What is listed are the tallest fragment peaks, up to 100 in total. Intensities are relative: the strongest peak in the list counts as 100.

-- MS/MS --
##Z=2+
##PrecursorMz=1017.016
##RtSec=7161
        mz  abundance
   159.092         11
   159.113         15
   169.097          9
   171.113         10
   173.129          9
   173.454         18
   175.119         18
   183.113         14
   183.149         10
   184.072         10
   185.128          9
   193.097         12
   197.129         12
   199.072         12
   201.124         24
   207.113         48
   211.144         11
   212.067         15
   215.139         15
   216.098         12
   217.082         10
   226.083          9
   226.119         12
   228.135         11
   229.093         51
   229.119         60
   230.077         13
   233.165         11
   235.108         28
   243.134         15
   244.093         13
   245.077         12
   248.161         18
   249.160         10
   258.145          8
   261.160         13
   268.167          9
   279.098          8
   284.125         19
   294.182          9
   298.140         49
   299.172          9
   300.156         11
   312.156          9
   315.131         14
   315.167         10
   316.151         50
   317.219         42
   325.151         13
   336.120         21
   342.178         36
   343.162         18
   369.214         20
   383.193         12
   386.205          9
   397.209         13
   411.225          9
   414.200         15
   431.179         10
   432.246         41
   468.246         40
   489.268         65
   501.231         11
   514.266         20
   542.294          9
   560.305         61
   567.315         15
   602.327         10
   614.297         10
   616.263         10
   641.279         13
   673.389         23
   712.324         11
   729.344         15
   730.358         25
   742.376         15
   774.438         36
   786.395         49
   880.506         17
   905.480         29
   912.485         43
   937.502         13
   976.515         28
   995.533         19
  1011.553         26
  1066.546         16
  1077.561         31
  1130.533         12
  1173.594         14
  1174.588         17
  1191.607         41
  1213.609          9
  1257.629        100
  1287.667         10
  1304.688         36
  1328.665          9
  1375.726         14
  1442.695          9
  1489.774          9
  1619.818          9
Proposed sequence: LDSVENALNTAMTLAGN(deam)GIK (0.50); else LDSVENAINTAMTLAGN(deam)GIK (0.50)
Neutral mass: 2032.017 Da
Assigned peaks (first sequence): {"201.124": "a2", "229.119": "b2", "230.077": "internal-GN(deam)G", "244.093": "internal-AGN(deam)", "298.140": "b3-18", "299.172": "internal-NAL", "315.131": "internal-ENA", "316.151": "b3", "317.219": "y3", "325.151": "internal-VEN-18", "343.162": "internal-VEN", "397.209": "b4-18", "414.200": "internal-VENA", "431.179": "internal-DSVE", "432.246": "y4", "489.268": "y5", "560.305": "y6", "641.279": "b6-17", "673.389": "y7", "729.344": "b7", "774.438": "y8", "905.480": "y9", "976.515": "y10", "1077.561": "y11", "1173.594": "y12-18", "1174.588": "y12-17", "1191.607": "y12", "1287.667": "y13-17", "1304.688": "y13", "1375.726": "y14", "1489.774": "y15"}

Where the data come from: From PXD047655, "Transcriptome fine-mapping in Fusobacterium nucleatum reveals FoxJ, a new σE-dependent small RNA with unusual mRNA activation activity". Source species: Fusobacterium nucleatum subsp. nucleatum ATCC 23726. Sample details: strain: ATCC 23726; material: cells; genome: NZ_CP028109.1. Digestion protease: trypsin. Spectra were acquired by HCD fragmentation; the instrument was Orbitrap Fusion.